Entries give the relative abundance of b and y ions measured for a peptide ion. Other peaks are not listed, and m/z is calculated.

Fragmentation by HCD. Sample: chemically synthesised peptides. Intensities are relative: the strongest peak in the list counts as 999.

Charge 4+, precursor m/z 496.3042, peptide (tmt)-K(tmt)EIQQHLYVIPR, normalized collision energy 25
Peak: 175.12 / 30 [y1]
Peak: 272.17 / 50 [y2]
Peak: 324.20 / 20 [y5++]
Peak: 358.74 / 40 [b2++]
Peak: 380.74 / 70 [y6++]
Peak: 385.26 / 90 [y3]
Peak: 408.25 / 999 [b6+++]
Peak: 415.28 / 40 [b3++]
Peak: 445.94 / 789 [b7+++]
Peak: 449.27 / 80 [y7++]
Peak: 479.31 / 150 [b4++]
Peak: 484.32 / 370 [y4]
Peak: 500.30 / 250 [b8+++]
Peak: 533.32 / 100 [b9+++]
Peak: 543.34 / 649 [b5++]
Peak: 571.02 / 20 [b10+++]
Peak: 603.37 / 30 [b11+++]
Peak: 611.87 / 659 [b6++]
Peak: 633.87 / 20 [y10++]
Peak: 647.39 / 909 [y5]
Peak: 668.41 / 40 [b7++]
Peak: 760.47 / 260 [y6]
Peak: 1085.67 / 10 [b5]

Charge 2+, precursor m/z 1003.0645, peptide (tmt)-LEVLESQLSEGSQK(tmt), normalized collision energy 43
Peak: 343.25 / 380 [b1]
Peak: 376.28 / 320 [y1]
Peak: 472.30 / 999 [b2]
Peak: 504.33 / 80 [y2]
Peak: 571.37 / 529 [b3]
Peak: 591.37 / 80 [y3]
Peak: 648.39 / 220 [y4]
Peak: 684.45 / 240 [b4]
Peak: 777.43 / 100 [y5]
Peak: 813.49 / 250 [b5]
Peak: 864.46 / 170 [y6]
Peak: 900.52 / 100 [b6]
Peak: 977.55 / 80 [y7]
Peak: 1028.58 / 70 [b7]
Peak: 1321.68 / 40 [y10]

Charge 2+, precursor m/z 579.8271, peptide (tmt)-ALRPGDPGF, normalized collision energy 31
Peak: 320.16 / 60 [y3]
Peak: 420.25 / 999 [b6++]
Peak: 497.29 / 10 [b8++]
Peak: 570.39 / 10 [b3]
Peak: 589.26 / 20 [y6]
Peak: 839.49 / 20 [b6]

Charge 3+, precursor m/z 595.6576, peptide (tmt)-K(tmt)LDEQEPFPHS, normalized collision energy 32
Peak: 243.11 / 100 [y2]
Peak: 294.22 / 20 [b1++]
Peak: 340.16 / 260 [y3]
Peak: 350.76 / 20 [b2++]
Peak: 408.27 / 240 [b3++]
Peak: 472.79 / 90 [b4++]
Peak: 536.82 / 220 [b5++]
Peak: 584.28 / 40 [y5]
Peak: 601.35 / 999 [b6++]
Peak: 649.87 / 490 [b7++]
Peak: 723.41 / 749 [b8++]
Peak: 815.54 / 10 [b3]
Peak: 1072.64 / 10 [b5]
Peak: 1201.68 / 20 [b6]

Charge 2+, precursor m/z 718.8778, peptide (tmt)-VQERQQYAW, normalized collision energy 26
Peak: 205.10 / 120 [y1]
Peak: 276.13 / 100 [y2]
Peak: 329.24 / 160 [b1]
Peak: 371.72 / 50 [b4++]
Peak: 435.75 / 70 [b5++]
Peak: 457.30 / 100 [b2]
Peak: 499.78 / 140 [b6++]
Peak: 581.31 / 410 [b7++]
Peak: 586.34 / 160 [b3]
Peak: 616.83 / 999 [b8++]
Peak: 742.44 / 80 [b4]
Peak: 851.42 / 110 [y6]
Peak: 980.46 / 100 [y7]
Peak: 998.56 / 100 [b6]
Peak: 1108.52 / 300 [y8]
Peak: 1161.62 / 50 [b7]
Peak: 1232.66 / 100 [b8]

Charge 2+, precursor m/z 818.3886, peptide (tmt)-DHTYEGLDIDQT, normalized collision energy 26
Peak: 248.12 / 60 [y2]
Peak: 345.20 / 20 [b1]
Peak: 363.15 / 40 [y3]
Peak: 466.72 / 150 [b6++]
Peak: 476.24 / 20 [y4]
Peak: 482.26 / 50 [b2]
Peak: 523.26 / 80 [b7++]
Peak: 580.77 / 999 [b8++]
Peak: 583.30 / 70 [b3]
Peak: 591.26 / 10 [y5]
Peak: 637.32 / 110 [b9++]
Peak: 694.83 / 440 [b10++]
Peak: 746.37 / 100 [b4]
Peak: 758.86 / 160 [b11++]
Peak: 875.41 / 130 [b5]
Peak: 932.43 / 70 [b6]
Peak: 1045.52 / 120 [b7]
Peak: 1160.54 / 220 [b8]
Peak: 1273.63 / 110 [b9]
Peak: 1388.65 / 130 [b10]

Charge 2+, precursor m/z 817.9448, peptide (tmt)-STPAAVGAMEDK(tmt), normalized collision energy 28
Peak: 317.20 / 270 [b1]
Peak: 376.28 / 999 [y1]
Peak: 418.25 / 899 [b2]
Peak: 491.30 / 190 [y2]
Peak: 586.34 / 160 [b4]
Peak: 609.32 / 110 [y10++]
Peak: 620.35 / 100 [y3]
Peak: 657.38 / 300 [b5]
Peak: 659.85 / 50 [y11++]
Peak: 751.39 / 140 [y4]
Peak: 756.45 / 440 [b6]
Peak: 813.47 / 90 [b7]
Peak: 822.42 / 90 [y5]
Peak: 879.44 / 539 [y6]
Peak: 884.50 / 110 [b8]
Peak: 978.51 / 210 [y7]
Peak: 1049.55 / 130 [y8]
Peak: 1120.59 / 40 [y9]
Peak: 1144.59 / 80 [b10]
Peak: 1217.64 / 559 [y10]
Peak: 1259.61 / 410 [b11]
Peak: 1318.69 / 110 [y11]

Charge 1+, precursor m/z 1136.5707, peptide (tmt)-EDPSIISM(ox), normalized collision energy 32
Peak: 166.05 / 10 [y1]
Peak: 253.09 / 20 [y2]
Peak: 359.21 / 120 [b1]
Peak: 366.17 / 10 [y3]
Peak: 474.24 / 999 [b2]
Peak: 571.29 / 40 [b3]
Peak: 658.32 / 250 [b4]
Peak: 663.34 / 20 [y6]
Peak: 771.41 / 460 [b5]
Peak: 884.49 / 320 [b6]
Peak: 971.52 / 150 [b7]

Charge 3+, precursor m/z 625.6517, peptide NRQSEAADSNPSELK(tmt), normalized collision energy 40
Peak: 271.15 / 90 [b2]
Peak: 376.28 / 999 [y1]
Peak: 399.21 / 60 [b3]
Peak: 401.75 / 130 [y5++]
Peak: 486.24 / 50 [b4]
Peak: 489.36 / 649 [y2]
Peak: 615.28 / 310 [b5]
Peak: 618.40 / 400 [y3]
Peak: 686.32 / 290 [b6]
Peak: 705.43 / 470 [y4]
Peak: 757.36 / 210 [b7]
Peak: 802.49 / 390 [y5]
Peak: 872.39 / 509 [b8]
Peak: 959.42 / 120 [b9]
Peak: 1073.46 / 320 [b10]

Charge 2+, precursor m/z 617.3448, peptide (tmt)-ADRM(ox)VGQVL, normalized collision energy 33
Peak: 132.10 / 128 [y1]
Peak: 231.17 / 361 [y2]
Peak: 301.21 / 159 [b1]
Peak: 360.19 / 96 [b4++]
Peak: 409.72 / 96 [b5++]
Peak: 416.23 / 712 [b2]
Peak: 438.23 / 138 [b6++]
Peak: 502.26 / 808 [b7++]
Peak: 515.32 / 32 [y5]
Peak: 551.80 / 999 [b8++]
Peak: 572.34 / 308 [b3]
Peak: 818.44 / 170 [b5]
Peak: 933.48 / 64 [y8]
Peak: 1003.52 / 85 [b7]

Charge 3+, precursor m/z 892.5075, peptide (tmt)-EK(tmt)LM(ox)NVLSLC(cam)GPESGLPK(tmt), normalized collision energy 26
Peak: 359.21 / 20 [b1]
Peak: 376.28 / 50 [y1]
Peak: 473.33 / 999 [y2]
Peak: 478.78 / 160 [y7++]
Peak: 488.80 / 30 [b4++]
Peak: 507.30 / 110 [y8++]
Peak: 545.82 / 50 [b5++]
Peak: 586.41 / 70 [y3]
Peak: 587.31 / 170 [y9++]
Peak: 595.35 / 260 [b6++]
Peak: 643.43 / 250 [y4]
Peak: 643.85 / 50 [y10++]
Peak: 651.90 / 380 [b7++]
Peak: 687.37 / 40 [y11++]
Peak: 695.41 / 380 [b8++]
Peak: 730.47 / 160 [y5]
Peak: 743.91 / 60 [y12++]
Peak: 751.95 / 370 [b9++]
Peak: 831.97 / 559 [b10++]
Peak: 859.51 / 40 [y6]
Peak: 860.48 / 460 [b11++]
Peak: 909.01 / 20 [b12++]
Peak: 956.56 / 250 [y7]
Peak: 973.53 / 140 [b13++]
Peak: 1013.58 / 300 [y8]
Peak: 1017.04 / 110 [b14++]
Peak: 1045.55 / 100 [b15++]
Peak: 1102.10 / 290 [b16++]
Peak: 1173.61 / 190 [y9]
Peak: 1189.70 / 30 [b6]
Peak: 1286.70 / 40 [y10]
Peak: 1302.79 / 40 [b7]
Peak: 1373.73 / 40 [y11]
Peak: 1389.82 / 20 [b8]
Peak: 1486.81 / 20 [y12]
Peak: 1502.90 / 30 [b9]
Peak: 1719.95 / 10 [b11]